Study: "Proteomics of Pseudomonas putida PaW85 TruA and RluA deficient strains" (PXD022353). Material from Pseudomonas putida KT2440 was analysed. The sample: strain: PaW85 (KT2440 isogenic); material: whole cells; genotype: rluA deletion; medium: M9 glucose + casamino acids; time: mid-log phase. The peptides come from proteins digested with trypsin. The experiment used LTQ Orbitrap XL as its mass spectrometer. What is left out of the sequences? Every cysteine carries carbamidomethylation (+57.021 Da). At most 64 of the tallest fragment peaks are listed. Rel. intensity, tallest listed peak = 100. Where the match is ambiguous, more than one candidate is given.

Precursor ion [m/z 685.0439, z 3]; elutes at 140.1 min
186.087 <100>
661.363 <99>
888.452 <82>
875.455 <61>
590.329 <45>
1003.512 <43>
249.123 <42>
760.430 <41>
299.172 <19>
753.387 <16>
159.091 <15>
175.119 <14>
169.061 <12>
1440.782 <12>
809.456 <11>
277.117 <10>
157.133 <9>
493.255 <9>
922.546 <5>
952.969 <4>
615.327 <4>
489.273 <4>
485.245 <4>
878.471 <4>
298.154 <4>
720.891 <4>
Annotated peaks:
immonium W: 159.091
b2-NH3: 169.061
y1: 175.119
b2: 186.087
b3: 299.172
b4: 485.245
y4: 489.273
y9-H2O++: 493.255
y5: 590.329
y6: 661.363
y13++: 720.891
y7: 760.430
b7: 809.456
y8: 875.455
b8: 922.546
y9: 1003.512
y13: 1440.782
Candidate sequences:
- ANIWKPVLQQDVATQSVR, 99%
Modifications: none
Share of listed intensity explained: 74%
Backbone bonds with an ion: 13 of 17
Taxon: Pseudomonas putida
Precursor neutral mass: 2052.110 Da
Residues whose order the peaks leave open: A1-N2, P6-V7, Q15-V17